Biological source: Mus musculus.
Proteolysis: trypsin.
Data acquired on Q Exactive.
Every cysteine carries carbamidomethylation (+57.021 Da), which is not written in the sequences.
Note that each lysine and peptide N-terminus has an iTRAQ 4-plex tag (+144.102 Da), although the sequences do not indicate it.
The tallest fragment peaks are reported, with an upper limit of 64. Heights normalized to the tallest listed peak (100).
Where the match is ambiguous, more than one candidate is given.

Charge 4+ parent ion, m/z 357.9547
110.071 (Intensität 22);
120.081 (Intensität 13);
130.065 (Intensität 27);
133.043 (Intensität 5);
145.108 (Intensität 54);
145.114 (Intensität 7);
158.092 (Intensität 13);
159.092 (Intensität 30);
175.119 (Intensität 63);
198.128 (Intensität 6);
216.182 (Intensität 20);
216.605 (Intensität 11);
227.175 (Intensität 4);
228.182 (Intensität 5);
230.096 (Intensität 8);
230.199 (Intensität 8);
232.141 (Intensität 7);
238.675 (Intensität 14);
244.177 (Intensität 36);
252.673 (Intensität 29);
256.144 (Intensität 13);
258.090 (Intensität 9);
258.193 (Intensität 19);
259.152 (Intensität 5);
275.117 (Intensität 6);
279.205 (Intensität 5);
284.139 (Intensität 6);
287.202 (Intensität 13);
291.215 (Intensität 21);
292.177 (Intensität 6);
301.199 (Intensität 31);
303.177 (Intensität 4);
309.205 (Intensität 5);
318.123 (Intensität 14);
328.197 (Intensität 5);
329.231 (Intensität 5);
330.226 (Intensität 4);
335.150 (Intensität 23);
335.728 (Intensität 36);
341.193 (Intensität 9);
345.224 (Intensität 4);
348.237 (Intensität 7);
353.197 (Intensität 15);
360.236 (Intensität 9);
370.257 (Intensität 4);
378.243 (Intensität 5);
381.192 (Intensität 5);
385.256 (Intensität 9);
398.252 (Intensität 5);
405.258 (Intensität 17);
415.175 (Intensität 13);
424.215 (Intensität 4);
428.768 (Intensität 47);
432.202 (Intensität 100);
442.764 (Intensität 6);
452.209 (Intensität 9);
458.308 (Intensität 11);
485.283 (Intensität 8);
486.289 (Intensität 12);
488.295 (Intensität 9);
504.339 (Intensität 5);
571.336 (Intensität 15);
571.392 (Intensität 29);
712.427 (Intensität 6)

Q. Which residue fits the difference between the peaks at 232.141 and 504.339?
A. Peak-to-peak difference 272.198; matches lysine (K) with an iTRAQ 4-plex tag, residue mass 272.197.

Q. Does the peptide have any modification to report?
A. No, there is none to report.

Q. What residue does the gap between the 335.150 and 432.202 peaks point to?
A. The gap equals 97.052 and corresponds to proline (P), which has a residue mass of 97.053.

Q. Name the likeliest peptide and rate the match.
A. SKPPWIPCR
Probability: 99%
Runners-up: none

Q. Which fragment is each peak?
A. immonium C(cam) (133.043) | intact tag (145.108) | y1-NH3 (158.092) | immonium W (159.092) | y1 (175.119) | y3^2 (216.605) | b1 (232.141) | b2^2 (252.673) | b3^2 (301.199) | y2-NH3 (318.123) | y2 (335.150) | int. PPW (381.192) | y3-NH3 (415.175) | y3 (432.202) | b5^2 (442.764) | b2 (504.339)